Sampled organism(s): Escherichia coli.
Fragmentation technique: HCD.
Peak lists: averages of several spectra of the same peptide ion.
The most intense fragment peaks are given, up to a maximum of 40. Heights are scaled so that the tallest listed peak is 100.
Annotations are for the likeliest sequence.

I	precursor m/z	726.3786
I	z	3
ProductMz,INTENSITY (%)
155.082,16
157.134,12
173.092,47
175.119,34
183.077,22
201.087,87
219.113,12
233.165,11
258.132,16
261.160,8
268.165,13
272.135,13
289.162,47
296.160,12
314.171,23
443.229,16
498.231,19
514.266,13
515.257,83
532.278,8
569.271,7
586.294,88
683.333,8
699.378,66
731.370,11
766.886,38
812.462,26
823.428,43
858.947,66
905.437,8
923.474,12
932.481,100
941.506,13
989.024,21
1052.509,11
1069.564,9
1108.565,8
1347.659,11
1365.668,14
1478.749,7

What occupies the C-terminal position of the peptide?
R = arginine.

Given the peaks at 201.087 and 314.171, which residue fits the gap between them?
Delta = 113.084; match: leucine or isoleucine (L/I) (residue mass 113.084).

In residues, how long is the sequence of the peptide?
Length: 19 residues.

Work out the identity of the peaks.
a2 173.092
y1 175.119
b2-H2O 183.077
b2 201.087
FA internal 219.113
IF-CO internal 233.165
y4 2+ 258.132
IF internal 261.160
y2-NH3 272.135
y2 289.162
b3-H2O 296.160
b3 314.171
b4-H2O 443.229
y4-NH3 498.231
b5-H2O 514.266
y4 515.257
b5 532.278
y5-NH3 569.271
y5 586.294
y6 699.378
y12 2+ 731.370
y13 2+ 766.886
y7 812.462
y14 2+ 823.428
y15 2+ 858.947
y16 2+ 932.481
y8 941.506
y17 2+ 989.024
y9 1069.564
b10 1108.565
b12-H2O 1347.659
b12 1365.668
b13 1478.749

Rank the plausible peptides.
EAIFALAQIEQELIAPENR with a sodium ion in place of a proton (+21.982 Da); the site is not settled (prob. 0.99)